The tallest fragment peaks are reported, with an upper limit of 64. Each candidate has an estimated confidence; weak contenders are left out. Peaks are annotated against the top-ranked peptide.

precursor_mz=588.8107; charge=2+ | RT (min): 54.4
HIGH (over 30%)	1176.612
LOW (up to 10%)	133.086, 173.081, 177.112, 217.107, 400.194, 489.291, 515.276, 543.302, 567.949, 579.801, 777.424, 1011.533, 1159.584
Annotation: 1176.612: prec | 1011.533: b8 | 400.194: b3 | 777.424: y6 | 579.801: prec-H2O++
Interpretation: RQDNERVLF
P(correct): 0.90
Formula: C50H81N17O16; Cleavages seen: 2 of 8; Source protein: Major vault protein (MVP, Q14764); Residues: 37-45; Observed mass: 1175.607 Da

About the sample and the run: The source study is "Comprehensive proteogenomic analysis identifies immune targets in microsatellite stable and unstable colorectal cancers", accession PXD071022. Sample source (organism): Homo sapiens. No protease digestion was performed before the peptides were measured. Acquired on Orbitrap Ascend.